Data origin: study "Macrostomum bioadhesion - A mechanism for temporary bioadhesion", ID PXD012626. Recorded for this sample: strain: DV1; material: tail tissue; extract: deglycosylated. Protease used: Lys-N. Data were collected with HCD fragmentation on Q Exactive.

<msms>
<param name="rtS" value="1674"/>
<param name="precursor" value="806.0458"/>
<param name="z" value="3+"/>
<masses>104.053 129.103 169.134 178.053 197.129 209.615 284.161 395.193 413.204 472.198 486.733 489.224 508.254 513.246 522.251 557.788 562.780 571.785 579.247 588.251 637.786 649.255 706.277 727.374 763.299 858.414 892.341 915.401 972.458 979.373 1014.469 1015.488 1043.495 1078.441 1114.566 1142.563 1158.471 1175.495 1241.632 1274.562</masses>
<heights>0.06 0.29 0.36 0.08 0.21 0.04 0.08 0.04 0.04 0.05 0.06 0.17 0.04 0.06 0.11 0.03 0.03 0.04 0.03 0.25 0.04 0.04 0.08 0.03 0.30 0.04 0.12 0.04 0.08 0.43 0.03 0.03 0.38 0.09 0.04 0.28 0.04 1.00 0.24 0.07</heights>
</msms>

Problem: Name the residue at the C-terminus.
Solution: Residue: glycine (G).

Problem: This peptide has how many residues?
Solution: Length: 25 residues.

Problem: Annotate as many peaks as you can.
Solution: M immonium at 104.053; int. VP-CO at 169.134; int. VP at 197.129; int. PVS at 284.161; int. PVSE at 413.204; y4-NH3 at 472.198; b11++ at 486.733; y4 at 489.224; b12-H2O++ at 513.246; b12++ at 522.251; b13-H2O++ at 562.780; b13++ at 571.785; y11-H2O++ at 579.247; y11++ at 588.251; y12++ at 637.786; y5 at 649.255; y6 at 706.277; b8 at 727.374; y7 at 763.299; b9 at 858.414; y8 at 892.341; y19-H2O++ at 915.401; b11 at 972.458; y9 at 979.373; b12 at 1043.495; y10 at 1078.441; a13 at 1114.566; b13 at 1142.563; y11-NH3 at 1158.471; y11 at 1175.495; b14 at 1241.632; y12 at 1274.562

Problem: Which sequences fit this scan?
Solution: KPTGQGSAMGGAVVPVSEGGC(cam)PRC(cam)G
Match confidence: 99%

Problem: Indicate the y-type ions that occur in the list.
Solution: y4, y5, y6, y7, y8, y9, y10, y11 and y12.

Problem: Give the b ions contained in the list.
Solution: b8, b9, b11, b12, b13 and b14.